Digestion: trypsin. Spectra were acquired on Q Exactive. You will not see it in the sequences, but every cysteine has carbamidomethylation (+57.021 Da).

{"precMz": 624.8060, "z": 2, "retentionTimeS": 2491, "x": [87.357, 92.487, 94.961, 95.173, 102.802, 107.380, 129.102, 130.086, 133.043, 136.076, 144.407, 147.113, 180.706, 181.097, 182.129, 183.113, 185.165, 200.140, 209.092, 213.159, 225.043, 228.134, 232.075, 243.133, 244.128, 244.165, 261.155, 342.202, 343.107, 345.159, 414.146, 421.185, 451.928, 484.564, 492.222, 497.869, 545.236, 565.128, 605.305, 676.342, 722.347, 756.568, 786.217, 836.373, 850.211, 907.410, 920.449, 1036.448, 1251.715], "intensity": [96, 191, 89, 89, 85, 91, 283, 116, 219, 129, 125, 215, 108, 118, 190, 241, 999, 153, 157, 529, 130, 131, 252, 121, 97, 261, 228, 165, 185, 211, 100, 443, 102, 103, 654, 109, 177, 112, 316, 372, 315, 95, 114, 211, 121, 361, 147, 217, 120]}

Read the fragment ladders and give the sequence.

A precursor at m/z 624.8060 with charge 2+ means a neutral mass of 1247.597 Da.

y ions, from the C-terminus, starting at water plus a proton (19.018):
y1 147.113: +128.095 = K
y2 261.155: +114.042 = N
y3 421.185: +160.030 = C(+57.02)
y4 492.222: +71.037 = A
y5 605.305: +113.083 = L/I
y6 676.342: +71.037 = A
y7 836.373: +160.031 = C(+57.02)
y8 907.410: +71.037 = A
y9 1036.448: +129.038 = E
From the last y ion to the intact peptide (MH+): 212.16 = a gap (could be L/I + V, in either order)

Start at 1.007 (a proton) and follow the b series from the N-terminus:
b2 213.159: +212.152 = a gap (could be L/I + V, in either order)
b3 342.202: +129.043 = E

Together the steps give [212.152 Da]EACALACNK, with each open stretch written as its mass. L = Leu or Ile.

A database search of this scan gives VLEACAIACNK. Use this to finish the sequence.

Gap 212.152 -> VL (212.152)
Whole peptide: calculated 1247.600 Da, measured 1247.597.

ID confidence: 0.99
Ions assigned:
- y1-H2O, 129.102
- y1-NH3, 130.086
- imm C(cam), 133.043
- y1, 147.113
- a2, 185.165
- b2, 213.159
- internal AC, 232.075
- internal LE, 243.133
- y2-NH3, 244.128
- y2, 261.155
- b3, 342.202
- internal CAI, 345.159
- y3, 421.185
- y4, 492.222
- y5, 605.305
- y6, 676.342
- y7, 836.373
- y8, 907.410
- y9, 1036.448